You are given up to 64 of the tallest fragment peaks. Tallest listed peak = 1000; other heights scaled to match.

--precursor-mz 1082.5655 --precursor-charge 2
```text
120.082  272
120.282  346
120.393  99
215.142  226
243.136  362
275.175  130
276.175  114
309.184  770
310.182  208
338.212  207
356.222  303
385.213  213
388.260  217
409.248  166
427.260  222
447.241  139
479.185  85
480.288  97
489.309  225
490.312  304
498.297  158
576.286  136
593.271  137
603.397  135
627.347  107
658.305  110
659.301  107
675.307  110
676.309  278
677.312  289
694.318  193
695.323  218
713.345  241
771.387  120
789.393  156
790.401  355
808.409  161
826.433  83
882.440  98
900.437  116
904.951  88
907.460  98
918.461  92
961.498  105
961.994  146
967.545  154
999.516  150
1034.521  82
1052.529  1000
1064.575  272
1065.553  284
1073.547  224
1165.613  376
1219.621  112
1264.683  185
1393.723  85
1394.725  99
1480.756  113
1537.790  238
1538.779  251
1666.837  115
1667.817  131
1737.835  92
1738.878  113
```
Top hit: EILAAEGSEVLPEIHEHYK
Assignment confidence: high
Formula: C97H150N24O32; Calculated monoisotopic mass: 2163.0848 Da; Explained intensity: 52%; Bond coverage: 15 of 18; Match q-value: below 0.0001; Stretches of unproven order: E1-I2, P12-E13, Y18-K19
Identified fragments:
ion	m/z
y2	310.182
y3	447.241
y4	576.286
y5	713.345
y6	826.433
y8	1052.529
y9	1165.613
y10	1264.683
y11	1393.723
y12	1480.756
y13	1537.790
y14	1666.837
y16++	904.951
y17++	961.498
b2	243.136
b3	356.222
b4	427.260
b5	498.297
b6	627.347
b8	771.387
b9	900.437
b10	999.516
y5-H2O	695.323
y6-H2O	808.409
y8-H2O	1034.521
b3-H2O	338.212
b4-H2O	409.248
b5-H2O	480.288
b9-H2O	882.440
a2	215.142
precursor-H2O++	1073.547
int LAAE	385.213
y17++ iso1	961.994
y11 iso1	1394.725

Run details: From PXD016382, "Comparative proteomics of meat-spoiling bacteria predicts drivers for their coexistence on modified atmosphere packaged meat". The protein sample was treated with trypsin for digestion. MS2 spectra: HCD, acquired on Q Exactive HF-X.